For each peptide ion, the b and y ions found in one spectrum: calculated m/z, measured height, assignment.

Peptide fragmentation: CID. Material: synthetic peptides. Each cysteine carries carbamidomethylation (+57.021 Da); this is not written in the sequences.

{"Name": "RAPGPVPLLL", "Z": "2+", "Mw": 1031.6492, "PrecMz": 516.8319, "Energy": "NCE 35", "peak_mz": [228.146, 240.140, 245.186, 325.198, 338.200, 358.270, 382.220, 394.742, 451.285, 455.323, 479.272, 554.391, 578.341, 651.444, 675.394, 788.478, 805.518, 876.555, 901.562], "int": [22, 1, 52, 5, 13, 4, 3, 76, 999, 336, 4, 1, 346, 3, 2, 125, 42, 1, 39], "label": ["b2+", "b5++", "y2+", "b3+", "b7++", "y3+", "b4+", "b8++", "b9++", "y4+", "b5+", "y5+", "b6+", "y6+", "b7+", "b8+", "y8+", "y9+", "b9+"]}

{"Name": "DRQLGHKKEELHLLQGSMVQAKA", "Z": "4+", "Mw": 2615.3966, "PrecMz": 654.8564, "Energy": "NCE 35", "peak_mz": [209.126, 218.150, 236.458, 257.143, 272.135, 279.156, 289.187, 324.181, 354.183, 396.208, 400.194, 417.246, 418.230, 428.236, 445.577, 460.237, 482.278, 491.264, 513.278, 516.314, 546.799, 551.959, 566.653, 570.299, 573.321, 594.657, 609.339, 611.320, 628.346, 637.356, 641.850, 647.354, 657.357, 667.862, 698.392, 701.037, 702.049, 707.358, 734.060, 734.387, 736.392, 739.744, 762.914, 782.430, 791.408, 792.934, 800.425, 827.435, 834.464, 835.453, 849.476, 891.483, 913.505, 919.467, 942.016, 955.530, 963.548, 985.532, 1032.551, 1051.052, 1092.591, 1100.586, 1145.635, 1164.616, 1200.134, 1221.633, 1282.694, 1334.718, 1395.778], "int": [15, 48, 25, 14, 19, 6, 51, 23, 48, 29, 47, 60, 180, 28, 21, 48, 159, 327, 64, 134, 72, 117, 808, 140, 118, 84, 999, 828, 480, 781, 133, 58, 37, 88, 241, 336, 219, 178, 459, 459, 484, 62, 100, 68, 576, 447, 853, 103, 52, 108, 260, 219, 96, 330, 27, 43, 22, 65, 206, 115, 132, 77, 50, 15, 2, 4, 2, 4, 1], "label": ["y4++", "y2+", "b6+++", "b4++", "b2+", "b7+++", "y3+", "y6++", "b6++", "y8++", "b3+", "y4+", "b7++", "y12+++", "b11+++", "y9++", "b8++", "b12+++", "b4+", "y5+", "b9++", "y15+++", "b14+++", "b5+", "y11++", "y16+++", "b15+++", "b10++", "b16+++", "y17+++", "y12++", "y6+", "b17+++", "b11++", "y13++", "b18+++", "y19+++", "b6+", "b19+++", "y7+", "b12++", "y20+++", "y14++", "y21+++", "y8+", "b13++", "b21+++", "y15++", "y22+++", "b7+", "b14++", "y16++", "b15++", "y9+", "b16++", "y17++", "b8+", "b17++", "y10+", "b18++", "b9+", "b19++", "y11+", "b20++", "b21++", "b10+", "y12+", "b11+", "y13+"]}

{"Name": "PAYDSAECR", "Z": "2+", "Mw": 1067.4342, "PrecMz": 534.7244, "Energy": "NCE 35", "peak_mz": [169.097, 175.119, 311.634, 332.160, 335.150, 369.148, 447.187, 450.679, 464.192, 486.198, 535.229, 605.257, 622.261, 734.299, 737.288, 894.330, 900.352, 971.389], "int": [178, 15, 1, 122, 281, 1, 366, 31, 116, 11, 1, 30, 559, 101, 498, 16, 999, 247], "label": ["b2+", "y1+", "y5++", "b3+", "y2+", "y6++", "b4+", "y7++", "y3+", "y8++", "y4+", "b6+", "y5+", "b7+", "y6+", "b8+", "y7+", "y8+"]}

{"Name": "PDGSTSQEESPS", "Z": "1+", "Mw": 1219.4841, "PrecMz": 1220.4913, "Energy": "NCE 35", "peak_mz": [357.140, 419.177, 458.188, 545.220, 548.220, 673.279, 676.278, 763.310, 802.321, 864.358, 931.364, 1008.412, 1018.396, 1115.449], "int": [17, 7, 17, 35, 18, 159, 81, 16, 156, 12, 453, 27, 999, 154], "label": ["b4+", "y4+", "b5+", "b6+", "y5+", "b7+", "y6+", "y7+", "b8+", "y8+", "b9+", "y10+", "b10+", "b11+"]}

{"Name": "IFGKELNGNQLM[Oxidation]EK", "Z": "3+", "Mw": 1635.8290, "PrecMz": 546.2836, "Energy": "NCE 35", "peak_mz": [212.099, 261.160, 268.641, 276.155, 288.163, 318.181, 389.692, 401.727, 418.203, 423.191, 430.237, 446.276, 475.224, 487.259, 531.766, 536.275, 551.288, 575.319, 596.287, 607.830, 660.335, 664.333, 681.348, 688.846, 745.869, 762.380, 778.376, 802.446, 835.398, 859.467, 949.441, 973.510, 1062.525, 1101.569, 1191.567, 1214.653], "int": [1, 89, 3, 14, 2, 6, 18, 10, 18, 36, 11, 10, 18, 24, 18, 99, 1, 9, 21, 13, 12, 41, 107, 999, 17, 438, 21, 13, 20, 11, 3, 6, 1, 2, 1, 1], "label": ["y3++", "b2+", "y4++", "y2+", "b5++", "b3+", "y6++", "b7++", "y7++", "y3+", "b8++", "b4+", "y8++", "b9++", "y9++", "y4+", "b10++", "b5+", "y10++", "b11++", "y11++", "y5+", "b12++", "y12++", "b13++", "y13++", "y6+", "b7+", "y7+", "b8+", "y8+", "b9+", "y9+", "b10+", "y10+", "b11+"]}

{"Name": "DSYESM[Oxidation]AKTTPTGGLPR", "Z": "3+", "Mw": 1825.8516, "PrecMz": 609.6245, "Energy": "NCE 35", "peak_mz": [175.119, 193.132, 203.066, 250.153, 272.172, 349.203, 366.130, 385.256, 399.727, 442.277, 450.251, 464.689, 495.172, 499.299, 514.298, 515.213, 549.817, 565.737, 582.204, 600.346, 614.264, 623.335, 664.787, 666.851, 693.298, 697.399, 729.240, 731.372, 778.351, 798.447, 800.277, 812.904, 826.877, 856.420, 899.495, 928.372, 1027.589, 1029.419, 1098.627, 1130.467, 1328.568], "int": [12, 1, 22, 1, 30, 895, 23, 20, 95, 120, 26, 55, 92, 267, 62, 94, 55, 371, 118, 251, 24, 53, 147, 187, 100, 999, 37, 277, 48, 46, 59, 259, 14, 7, 59, 55, 2, 60, 1, 397, 1], "label": ["y1+", "y3++", "b2+", "y5++", "y2+", "y7++", "b3+", "y3+", "y8++", "y4+", "y9++", "b8++", "b4+", "y5+", "y10++", "b9++", "y11++", "b10++", "b5+", "y6+", "b11++", "y12++", "b12++", "y13++", "b13++", "y7+", "b6+", "y14++", "b15++", "y8+", "b7+", "y15++", "b16++", "y16++", "y9+", "b8+", "y10+", "b9+", "y11+", "b10+", "b12+"]}

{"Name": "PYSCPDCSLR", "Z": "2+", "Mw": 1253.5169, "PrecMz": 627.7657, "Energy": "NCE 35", "peak_mz": [175.119, 261.123, 288.203, 348.155, 374.176, 375.235, 454.192, 497.708, 508.186, 535.266, 579.239, 605.239, 650.293, 720.266, 747.345, 880.296, 907.376, 967.328, 994.408, 1080.412, 1157.471], "int": [1, 161, 9, 105, 13, 29, 40, 9, 178, 200, 66, 16, 26, 135, 747, 8, 260, 10, 999, 16, 93], "label": ["y1+", "b2+", "y2+", "b3+", "y6++", "y3+", "y7++", "y8++", "b4+", "y4+", "y9++", "b5+", "y5+", "b6+", "y6+", "b7+", "y7+", "b8+", "y8+", "b9+", "y9+"]}

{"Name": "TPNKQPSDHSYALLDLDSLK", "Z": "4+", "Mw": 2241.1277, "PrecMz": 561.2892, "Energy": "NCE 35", "peak_mz": [174.118, 199.108, 231.632, 260.197, 285.156, 288.174, 313.151, 345.687, 347.229, 364.840, 377.198, 402.229, 419.195, 434.712, 441.246, 442.874, 458.771, 458.914, 462.256, 494.290, 497.256, 503.241, 526.267, 546.757, 556.606, 569.304, 575.340, 594.300, 601.304, 619.337, 628.289, 632.643, 644.002, 661.653, 663.807, 666.357, 682.016, 687.867, 690.367, 714.367, 720.349, 745.380, 753.389, 776.891, 788.896, 803.451, 834.405, 837.423, 868.416, 901.452, 916.535, 948.460, 965.499, 987.572, 991.976, 1022.521, 1092.507], "int": [1, 5, 1, 2, 1, 16, 2, 26, 19, 2, 2, 142, 9, 4, 4, 17, 10, 10, 105, 7, 6, 9, 8, 11, 1, 3, 104, 19, 1, 6, 27, 16, 1, 9, 362, 7, 5, 4, 429, 5, 999, 2, 2, 114, 1, 117, 121, 8, 2, 1, 7, 1, 1, 3, 2, 1, 1], "label": ["y3++", "b2+", "y4++", "y2+", "b5++", "y5++", "b3+", "y6++", "y3+", "b10+++", "b7++", "y7++", "b11+++", "b8++", "b4+", "b12+++", "y8++", "y12+++", "y4+", "y9++", "y13+++", "b9++", "y14+++", "b10++", "b15+++", "b5+", "y5+", "b16+++", "y16+++", "y11++", "b11++", "b17+++", "y17+++", "b18+++", "b12++", "b6+", "y18+++", "y12++", "y6+", "y19+++", "b13++", "y13++", "b7+", "b14++", "y14++", "y7+", "b15++", "y15++", "b8+", "y16++", "y8+", "b17++", "y17++", "y9+", "b18++", "y18++", "b10+"]}

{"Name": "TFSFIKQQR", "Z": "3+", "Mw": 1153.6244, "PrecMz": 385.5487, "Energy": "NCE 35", "peak_mz": [175.119, 216.122, 249.123, 280.169, 303.178, 336.155, 336.711, 362.705, 410.245, 431.236, 453.761, 483.224, 490.764, 527.296, 559.331, 596.308, 672.415, 852.461], "int": [19, 2, 104, 7, 3, 4, 12, 2, 30, 12, 999, 1, 1, 97, 5, 3, 2, 1], "label": ["y1+", "y3++", "b2+", "y4++", "y2+", "b3+", "y5++", "b6++", "y6++", "y3+", "y7++", "b4+", "b8++", "y8++", "y4+", "b5+", "y5+", "b7+"]}

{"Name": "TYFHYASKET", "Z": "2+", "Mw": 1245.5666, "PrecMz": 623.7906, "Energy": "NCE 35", "peak_mz": [249.108, 265.118, 268.140, 356.658, 377.203, 392.177, 412.187, 418.201, 435.693, 464.235, 491.735, 499.740, 535.272, 549.246, 564.261, 573.267, 698.336, 712.309, 783.346, 835.394, 870.378, 982.463, 998.473, 1127.516, 1145.526], "int": [17, 88, 10, 1, 31, 1, 24, 56, 2, 53, 247, 85, 85, 103, 999, 107, 221, 124, 142, 191, 111, 145, 179, 19, 3], "label": ["y2+", "b2+", "y5++", "b5++", "y3+", "b6++", "b3+", "y7++", "b7++", "y4+", "y8++", "b8++", "y5+", "b4+", "b9++", "y9++", "y6+", "b5+", "b6+", "y7+", "b7+", "y8+", "b8+", "b9+", "y9+"]}

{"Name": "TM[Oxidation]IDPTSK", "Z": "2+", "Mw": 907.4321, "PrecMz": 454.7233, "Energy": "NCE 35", "peak_mz": [147.113, 234.145, 249.090, 274.140, 330.682, 335.193, 362.174, 404.199, 432.245, 477.201, 547.272, 574.254, 660.356, 675.302, 762.334, 807.392], "int": [24, 32, 587, 10, 9, 23, 116, 122, 685, 290, 266, 14, 999, 25, 53, 25], "label": ["y1+", "y2+", "b2+", "y5++", "y6++", "y3+", "b3+", "y7++", "y4+", "b4+", "y5+", "b5+", "y6+", "b6+", "b7+", "y7+"]}

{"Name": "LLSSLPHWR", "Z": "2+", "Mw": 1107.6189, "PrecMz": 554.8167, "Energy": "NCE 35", "peak_mz": [175.119, 227.175, 298.159, 314.207, 361.198, 398.217, 401.239, 441.733, 467.761, 498.257, 498.275, 514.324, 595.310, 611.376, 708.394, 748.435, 795.426, 882.458, 934.515, 995.542], "int": [19, 78, 33, 33, 77, 21, 74, 400, 12, 164, 164, 158, 999, 7, 91, 53, 116, 539, 35, 8], "label": ["y1+", "b2+", "y4++", "b3+", "y2+", "y6++", "b4+", "y7++", "b8++", "y3+", "y8++", "b5+", "y4+", "b6+", "y5+", "b7+", "y6+", "y7+", "b8+", "y8+"]}

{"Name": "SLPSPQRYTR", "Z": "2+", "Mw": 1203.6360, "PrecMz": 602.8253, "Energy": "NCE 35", "peak_mz": [175.119, 201.123, 276.167, 298.176, 362.198, 385.208, 410.725, 439.230, 454.241, 465.246, 482.261, 502.767, 515.769, 559.309, 595.331, 610.320, 723.390, 766.421, 820.442, 907.474, 929.484, 1004.527, 1030.532, 1117.611], "int": [57, 39, 35, 12, 9, 12, 124, 75, 18, 7, 5, 999, 24, 127, 51, 8, 10, 47, 58, 27, 64, 98, 211, 3], "label": ["y1+", "b2+", "y2+", "b3+", "y5++", "b4+", "y6++", "y3+", "y7++", "b8++", "b5+", "y8++", "b9++", "y9++", "y4+", "b6+", "y5+", "b7+", "y6+", "y7+", "b8+", "y8+", "b9+", "y9+"]}

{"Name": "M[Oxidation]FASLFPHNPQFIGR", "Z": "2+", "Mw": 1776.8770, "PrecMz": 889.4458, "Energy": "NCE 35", "peak_mz": [295.111, 345.224, 366.148, 416.227, 453.180, 474.226, 492.293, 531.247, 533.283, 566.264, 579.774, 606.817, 620.352, 643.803, 663.359, 706.875, 713.333, 717.337, 717.404, 742.394, 802.390, 815.928, 831.447, 947.444, 968.506, 1061.487, 1065.559, 1158.540, 1212.627, 1286.599, 1325.711, 1412.743, 1433.667, 1483.781, 1546.751, 1603.773, 1630.849], "int": [15, 14, 46, 3, 10, 8, 27, 10, 34, 41, 37, 21, 13, 34, 22, 42, 85, 317, 317, 69, 45, 34, 115, 70, 38, 182, 999, 4, 243, 21, 59, 96, 36, 28, 55, 12, 1], "label": ["b2+", "y3+", "b3+", "y7++", "b4+", "b8++", "y4+", "b9++", "y9++", "b5+", "b10++", "y10++", "y5+", "b11++", "y11++", "y12++", "b6+", "b12++", "y6+", "y13++", "b14++", "y14++", "y7+", "b8+", "y8+", "b9+", "y9+", "b10+", "y10+", "b11+", "y11+", "y12+", "b12+", "y13+", "b13+", "b14+", "y14+"]}